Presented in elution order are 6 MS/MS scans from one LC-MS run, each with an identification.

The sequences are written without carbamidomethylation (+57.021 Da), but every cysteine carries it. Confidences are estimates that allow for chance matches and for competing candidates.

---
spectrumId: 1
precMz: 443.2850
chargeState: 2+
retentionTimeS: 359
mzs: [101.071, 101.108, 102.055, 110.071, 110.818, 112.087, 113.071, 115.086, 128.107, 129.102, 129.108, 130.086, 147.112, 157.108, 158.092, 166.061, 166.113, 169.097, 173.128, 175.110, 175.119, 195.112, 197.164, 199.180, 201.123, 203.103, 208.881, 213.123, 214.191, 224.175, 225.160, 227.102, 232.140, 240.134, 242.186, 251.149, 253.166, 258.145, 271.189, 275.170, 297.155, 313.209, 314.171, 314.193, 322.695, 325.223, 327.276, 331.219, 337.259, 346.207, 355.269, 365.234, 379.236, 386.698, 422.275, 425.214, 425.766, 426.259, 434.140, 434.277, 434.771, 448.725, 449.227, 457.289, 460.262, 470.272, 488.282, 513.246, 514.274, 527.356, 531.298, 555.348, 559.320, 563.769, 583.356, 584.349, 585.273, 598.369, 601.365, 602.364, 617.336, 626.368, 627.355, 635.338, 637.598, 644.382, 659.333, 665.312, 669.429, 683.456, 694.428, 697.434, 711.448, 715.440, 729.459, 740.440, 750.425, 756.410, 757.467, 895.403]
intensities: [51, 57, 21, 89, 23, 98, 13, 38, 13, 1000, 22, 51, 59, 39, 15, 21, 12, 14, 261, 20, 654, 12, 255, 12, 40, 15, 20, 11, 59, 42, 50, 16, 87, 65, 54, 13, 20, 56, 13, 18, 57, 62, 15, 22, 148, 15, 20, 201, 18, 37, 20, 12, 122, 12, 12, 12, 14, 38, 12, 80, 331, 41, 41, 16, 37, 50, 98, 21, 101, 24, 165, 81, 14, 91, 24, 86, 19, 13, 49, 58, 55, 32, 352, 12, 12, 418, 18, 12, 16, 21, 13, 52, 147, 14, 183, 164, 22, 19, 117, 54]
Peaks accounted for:
- 101.108: a1
- 102.055: imm(E)
- 112.087: imm(R-NH3)
- 157.108: y1-H2O
- 158.092: y1-NH3
- 175.119: y1
- 214.191: a2
- 224.175: b2-H2O
- 225.160: b2-NH3
- 242.186: b2
- 313.209: y2-H2O
- 314.171: internal LAE
- 314.193: y2-NH3
- 322.695: y5++
- 327.276: a3
- 331.219: y2
- 337.259: b3-H2O
- 355.269: b3
- 379.236: y6++
- 434.277: precursor-H2O++
- 434.771: precursor-NH3++
- 460.262: y3
- 470.272: internal LAER
- 514.274: y4-NH3
- 527.356: a5
- 531.298: y4
- 555.348: b5
- 626.368: y5-H2O
- 627.355: y5-NH3
- 644.382: y5
- 683.456: a6
- 694.428: b6-NH3
- 711.448: b6
- 740.440: y6-NH3
- 757.467: y6
Matches:
1. KILAERR: 0.99
Theoretical neutral mass: 884.5556 Da
Share of listed intensity explained: 52%
Backbone bonds with an ion: 6 of 6
Residues the ladder does not order: none

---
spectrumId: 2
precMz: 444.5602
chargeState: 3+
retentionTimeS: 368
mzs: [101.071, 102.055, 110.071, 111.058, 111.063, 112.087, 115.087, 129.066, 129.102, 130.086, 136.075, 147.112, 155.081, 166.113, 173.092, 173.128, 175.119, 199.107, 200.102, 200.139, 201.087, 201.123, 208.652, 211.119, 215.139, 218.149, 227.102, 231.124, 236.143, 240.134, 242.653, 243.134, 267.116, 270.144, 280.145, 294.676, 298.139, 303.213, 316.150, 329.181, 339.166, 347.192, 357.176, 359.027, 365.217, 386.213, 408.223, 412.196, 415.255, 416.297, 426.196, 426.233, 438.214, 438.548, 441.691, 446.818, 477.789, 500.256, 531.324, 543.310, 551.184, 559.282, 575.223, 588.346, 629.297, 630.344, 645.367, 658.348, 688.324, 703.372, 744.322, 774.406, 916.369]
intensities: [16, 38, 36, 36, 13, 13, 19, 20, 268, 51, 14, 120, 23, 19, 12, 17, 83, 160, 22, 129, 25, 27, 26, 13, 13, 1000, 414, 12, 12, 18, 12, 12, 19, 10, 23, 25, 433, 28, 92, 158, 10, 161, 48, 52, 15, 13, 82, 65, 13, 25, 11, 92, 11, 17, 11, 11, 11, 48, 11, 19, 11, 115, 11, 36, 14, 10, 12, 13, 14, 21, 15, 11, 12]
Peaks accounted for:
- 102.055: imm(E)
- 112.087: imm(R-NH3)
- 175.119: y1
- 200.139: y3-NH3++
- 208.652: y3++
- 211.119: b2-NH3
- 294.676: y5++
- 303.213: y2
- 386.213: b4
- 416.297: y3
- 500.256: b5
- 531.324: y4
- 588.346: y5
- 629.297: b6
- 703.372: y6
- 744.322: b7
- 916.369: b9
Matches:
1. ARASNEDGDIKR: 0.90
Theoretical neutral mass: 1330.6589 Da
Share of listed intensity explained: 12%
Backbone bonds with an ion: 8 of 11
Residues the ladder does not order: A1-S4

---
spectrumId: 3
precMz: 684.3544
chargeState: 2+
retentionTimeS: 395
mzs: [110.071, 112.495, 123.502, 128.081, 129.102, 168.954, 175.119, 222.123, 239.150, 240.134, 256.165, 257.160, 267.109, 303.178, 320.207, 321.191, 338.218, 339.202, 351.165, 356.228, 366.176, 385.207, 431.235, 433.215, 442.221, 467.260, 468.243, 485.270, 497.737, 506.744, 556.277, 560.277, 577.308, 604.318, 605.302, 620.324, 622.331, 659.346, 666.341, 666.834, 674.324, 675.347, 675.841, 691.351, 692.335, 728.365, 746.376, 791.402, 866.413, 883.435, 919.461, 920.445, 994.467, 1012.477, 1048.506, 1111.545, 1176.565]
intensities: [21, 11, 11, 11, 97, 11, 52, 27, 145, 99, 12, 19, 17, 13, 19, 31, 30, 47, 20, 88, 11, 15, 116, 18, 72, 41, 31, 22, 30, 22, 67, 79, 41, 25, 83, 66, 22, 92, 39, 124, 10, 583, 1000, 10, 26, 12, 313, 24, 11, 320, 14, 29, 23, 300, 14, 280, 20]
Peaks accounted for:
- 110.071: imm(H)
- 175.119: y1
- 239.150: b2-H2O
- 240.134: b2-NH3
- 257.160: b2
- 267.109: internal EH
- 303.178: y2
- 338.218: b3-H2O
- 339.202: b3-NH3
- 356.228: b3
- 366.176: internal VEH
- 431.235: y4
- 433.215: y8-H2O++
- 442.221: y8++
- 467.260: b4-H2O
- 468.243: b4-NH3
- 485.270: b4
- 497.737: y9-H2O++
- 506.744: y9++
- 556.277: y10++
- 560.277: y5
- 604.318: b5-H2O
- 605.302: b5-NH3
- 620.324: y11++
- 622.331: b5
- 659.346: y6
- 675.347: precursor-H2O++
- 675.841: precursor-NH3++
- 691.351: b6-H2O
- 692.335: b6-NH3
- 728.365: y7-H2O
- 746.376: y7
- 791.402: b7-NH3
- 866.413: y8-NH3
- 883.435: y8
- 919.461: b8-H2O
- 920.445: b8-NH3
- 994.467: y9-H2O
- 1012.477: y9
- 1048.506: b10-NH3
- 1111.545: y10
- 1176.565: b11-NH3
Matches:
1. QKVEHSVEGAQR: 0.99
Theoretical neutral mass: 1366.6953 Da
Share of listed intensity explained: 90%
Backbone bonds with an ion: 10 of 11
Residues the ladder does not order: G9-A10

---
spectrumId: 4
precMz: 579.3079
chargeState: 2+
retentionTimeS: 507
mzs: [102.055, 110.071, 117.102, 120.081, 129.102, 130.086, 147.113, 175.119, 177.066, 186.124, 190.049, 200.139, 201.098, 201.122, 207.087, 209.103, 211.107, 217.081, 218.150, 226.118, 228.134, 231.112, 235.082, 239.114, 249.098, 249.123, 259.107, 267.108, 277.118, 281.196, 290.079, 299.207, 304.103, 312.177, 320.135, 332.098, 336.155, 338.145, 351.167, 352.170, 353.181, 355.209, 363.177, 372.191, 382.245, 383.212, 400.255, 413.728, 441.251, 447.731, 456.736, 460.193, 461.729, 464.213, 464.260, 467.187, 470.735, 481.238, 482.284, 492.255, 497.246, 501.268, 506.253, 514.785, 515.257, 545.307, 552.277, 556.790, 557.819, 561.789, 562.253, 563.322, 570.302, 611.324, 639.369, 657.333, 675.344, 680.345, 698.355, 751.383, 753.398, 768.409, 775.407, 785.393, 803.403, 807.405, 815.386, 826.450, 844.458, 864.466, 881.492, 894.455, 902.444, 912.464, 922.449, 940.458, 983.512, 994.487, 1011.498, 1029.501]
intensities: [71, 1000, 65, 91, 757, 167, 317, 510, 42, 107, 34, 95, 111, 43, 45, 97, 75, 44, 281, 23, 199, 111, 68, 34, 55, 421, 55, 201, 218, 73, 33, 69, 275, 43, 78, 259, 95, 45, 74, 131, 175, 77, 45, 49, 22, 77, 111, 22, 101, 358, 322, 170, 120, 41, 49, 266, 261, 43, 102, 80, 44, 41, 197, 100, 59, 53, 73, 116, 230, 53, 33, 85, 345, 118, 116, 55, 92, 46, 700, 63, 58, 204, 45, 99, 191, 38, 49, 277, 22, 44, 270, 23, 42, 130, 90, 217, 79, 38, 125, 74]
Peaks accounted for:
- 102.055: a1
- 110.071: imm(H)
- 120.081: imm(F)
- 129.102: y1-H2O
- 130.086: y1-NH3
- 147.113: y1
- 200.139: y2-H2O
- 201.122: y2-NH3
- 209.103: internal HA
- 218.150: y2
- 249.123: a2
- 259.107: b2-H2O
- 277.118: b2
- 355.209: y3
- 372.191: b3-H2O
- 441.251: y7++
- 461.729: b7-H2O++
- 470.735: b7++
- 497.246: b8-H2O++
- 506.253: b8++
- 514.785: y8++
- 570.302: precursor-H2O++
- 639.369: y5
- 657.333: b5-H2O
- 675.344: b5
- 751.383: y6-NH3
- 768.409: y6
- 775.407: a6
- 785.393: b6-H2O
- 803.403: b6
- 864.466: y7-NH3
- 881.492: y7
- 912.464: a7
- 922.449: b7-H2O
- 940.458: b7
- 1011.498: b8
Matches:
1. EFIERQHAK: 0.99
Theoretical neutral mass: 1156.5989 Da
Share of listed intensity explained: 48%
Backbone bonds with an ion: 8 of 8
Residues the ladder does not order: none

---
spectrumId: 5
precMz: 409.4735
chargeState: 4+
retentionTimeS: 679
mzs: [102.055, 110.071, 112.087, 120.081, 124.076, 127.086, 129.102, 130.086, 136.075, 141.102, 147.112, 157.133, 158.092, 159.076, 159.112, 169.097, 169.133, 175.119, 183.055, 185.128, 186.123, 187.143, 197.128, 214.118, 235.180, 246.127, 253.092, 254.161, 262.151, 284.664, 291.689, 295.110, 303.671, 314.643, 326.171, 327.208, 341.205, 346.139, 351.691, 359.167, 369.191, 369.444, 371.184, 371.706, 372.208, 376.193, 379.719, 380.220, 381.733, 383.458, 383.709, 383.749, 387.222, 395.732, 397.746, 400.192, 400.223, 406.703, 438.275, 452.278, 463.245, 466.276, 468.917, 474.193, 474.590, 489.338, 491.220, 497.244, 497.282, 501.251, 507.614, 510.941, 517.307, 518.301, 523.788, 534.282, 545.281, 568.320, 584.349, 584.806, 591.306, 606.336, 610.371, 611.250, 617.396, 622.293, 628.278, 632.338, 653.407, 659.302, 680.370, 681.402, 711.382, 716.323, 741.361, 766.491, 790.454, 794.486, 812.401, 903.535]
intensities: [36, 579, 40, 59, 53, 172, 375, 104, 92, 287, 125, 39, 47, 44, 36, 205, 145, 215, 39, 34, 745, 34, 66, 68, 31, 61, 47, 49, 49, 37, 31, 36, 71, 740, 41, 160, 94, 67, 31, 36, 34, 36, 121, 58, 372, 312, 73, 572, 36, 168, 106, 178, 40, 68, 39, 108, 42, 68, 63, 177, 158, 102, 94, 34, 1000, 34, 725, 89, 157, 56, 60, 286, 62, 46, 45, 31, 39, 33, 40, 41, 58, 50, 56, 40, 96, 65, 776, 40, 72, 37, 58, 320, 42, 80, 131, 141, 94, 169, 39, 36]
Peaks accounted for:
- 110.071: imm(H)
- 112.087: imm(R-NH3)
- 157.133: internal LA-CO
- 158.092: y1-NH3
- 169.133: internal VP-CO
- 175.119: y1
- 185.128: internal LA
- 186.123: a2
- 197.128: internal VP
- 214.118: b2
- 253.092: internal HD
- 254.161: internal PR
- 262.151: y2
- 314.643: y5++
- 359.167: y3-NH3
- 371.184: y6++
- 376.193: y3
- 406.703: y7++
- 463.245: y8++
- 474.193: y4-NH3
- 474.590: y12+++
- 491.220: y4
- 497.282: internal PRKD
- 507.614: y13+++
- 584.806: y10++
- 611.250: y5-NH3
- 628.278: y5
- 681.402: internal PRKDLA
- 711.382: y12++
- 741.361: y6
- 812.401: y7
Matches:
1. NVPRKDLAIHDNSR: 0.99
Theoretical neutral mass: 1633.8649 Da
Share of listed intensity explained: 52%
Backbone bonds with an ion: 11 of 13
Residues the ladder does not order: P3-R4, K5-D6

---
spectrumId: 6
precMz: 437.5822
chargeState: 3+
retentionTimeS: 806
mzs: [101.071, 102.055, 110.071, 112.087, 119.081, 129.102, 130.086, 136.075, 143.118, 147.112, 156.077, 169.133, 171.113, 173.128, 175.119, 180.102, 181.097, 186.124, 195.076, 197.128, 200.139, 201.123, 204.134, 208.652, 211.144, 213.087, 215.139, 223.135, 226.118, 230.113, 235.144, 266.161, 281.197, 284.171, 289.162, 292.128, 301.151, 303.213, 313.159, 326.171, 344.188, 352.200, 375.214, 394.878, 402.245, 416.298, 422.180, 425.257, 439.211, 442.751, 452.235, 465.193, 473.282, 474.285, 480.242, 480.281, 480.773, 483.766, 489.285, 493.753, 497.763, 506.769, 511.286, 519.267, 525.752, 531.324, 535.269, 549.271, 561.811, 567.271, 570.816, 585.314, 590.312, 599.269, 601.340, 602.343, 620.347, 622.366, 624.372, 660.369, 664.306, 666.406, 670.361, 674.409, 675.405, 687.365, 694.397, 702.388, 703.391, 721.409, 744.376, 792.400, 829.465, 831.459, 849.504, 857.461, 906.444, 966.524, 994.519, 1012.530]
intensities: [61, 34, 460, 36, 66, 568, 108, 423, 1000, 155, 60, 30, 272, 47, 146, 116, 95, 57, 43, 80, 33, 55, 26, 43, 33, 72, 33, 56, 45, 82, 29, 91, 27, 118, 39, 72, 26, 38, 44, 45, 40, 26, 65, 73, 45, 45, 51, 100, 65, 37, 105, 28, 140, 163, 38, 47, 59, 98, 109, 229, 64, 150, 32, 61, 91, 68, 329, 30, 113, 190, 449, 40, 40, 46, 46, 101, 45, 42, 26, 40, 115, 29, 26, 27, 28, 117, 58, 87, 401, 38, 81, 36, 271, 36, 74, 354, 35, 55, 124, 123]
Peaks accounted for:
- 102.055: imm(E)
- 129.102: y1-H2O
- 130.086: y1-NH3
- 143.118: a2
- 147.112: y1
- 171.113: b2
- 186.124: y2-H2O
- 204.134: y2
- 281.197: b3-H2O
- 326.171: internal PDL
- 344.188: y6++
- 497.763: y9-H2O++
- 506.769: y9++
- 511.286: b5
- 561.811: y10-H2O++
- 570.816: y10++
- 590.312: y5
- 624.372: b6
- 687.365: y6
- 994.519: y9-H2O
- 1012.530: y9
Matches:
1. VAKPDLPEEKGK: 0.99
Theoretical neutral mass: 1309.7242 Da
Share of listed intensity explained: 34%
Backbone bonds with an ion: 7 of 11
Residues the ladder does not order: V1-A2, P4-D5, E8-K10

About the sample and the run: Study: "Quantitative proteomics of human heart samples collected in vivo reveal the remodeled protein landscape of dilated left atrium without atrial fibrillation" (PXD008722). Origin (species): Homo sapiens. Recorded for this sample: material: right atrium biopsy; clinical group: mitral valve regurgitation; fraction: 3. Digested with trypsin. Instrument: Q Exactive (fragmentation by HCD).